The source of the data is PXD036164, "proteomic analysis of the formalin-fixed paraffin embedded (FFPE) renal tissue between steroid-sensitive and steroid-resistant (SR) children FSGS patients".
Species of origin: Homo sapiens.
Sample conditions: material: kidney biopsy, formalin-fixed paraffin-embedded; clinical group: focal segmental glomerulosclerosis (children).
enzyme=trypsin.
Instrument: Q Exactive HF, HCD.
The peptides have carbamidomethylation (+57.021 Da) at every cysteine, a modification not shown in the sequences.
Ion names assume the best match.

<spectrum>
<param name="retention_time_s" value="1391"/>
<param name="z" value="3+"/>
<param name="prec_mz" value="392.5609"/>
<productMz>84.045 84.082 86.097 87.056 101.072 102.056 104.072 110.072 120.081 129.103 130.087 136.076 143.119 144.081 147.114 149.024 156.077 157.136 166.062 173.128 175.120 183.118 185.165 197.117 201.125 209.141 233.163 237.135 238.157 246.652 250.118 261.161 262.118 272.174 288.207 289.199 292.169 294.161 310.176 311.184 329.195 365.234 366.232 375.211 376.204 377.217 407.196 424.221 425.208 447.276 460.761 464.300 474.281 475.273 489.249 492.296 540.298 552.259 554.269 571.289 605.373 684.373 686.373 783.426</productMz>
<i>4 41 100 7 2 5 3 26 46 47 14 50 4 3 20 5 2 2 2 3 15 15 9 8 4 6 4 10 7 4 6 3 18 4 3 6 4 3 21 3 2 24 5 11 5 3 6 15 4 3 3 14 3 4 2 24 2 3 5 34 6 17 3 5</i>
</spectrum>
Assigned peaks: 86.097 -> L/I immonium, 136.076 -> Y immonium, 129.103 -> a1, 120.081 -> F immonium, 84.082 -> K-NH3 immonium, 571.289 -> y4, 110.072 -> H immonium, 492.296 -> b4, 365.234 -> a3, 310.176 -> y2, 147.114 -> y1, 262.118 -> FN internal, 684.373 -> y5, 424.221 -> y3, 464.300 -> a4, 130.087 -> y1-NH3, 375.211 -> b3-H2O, 237.135 -> VH internal, 197.117 -> b3^2+, 87.056 -> N immonium, 238.157 -> b2-H2O, 407.196 -> y3-NH3, 605.373 -> b5, 209.141 -> VH-CO internal, 376.204 -> b3-NH3, 554.269 -> y4-NH3, 475.273 -> b4-NH3, 246.652 -> b4^2+, 292.169 -> y2-H2O, 474.281 -> b4-H2O, 460.761 -> y7^2+, 261.161 -> IF internal
Possible identities: {"K(fo)VHVIFNYK": "70%", "(fo)-KVHVIFNYK": "15%"}
Organism: Homo sapiens | Neutral mass: 1174.661 Da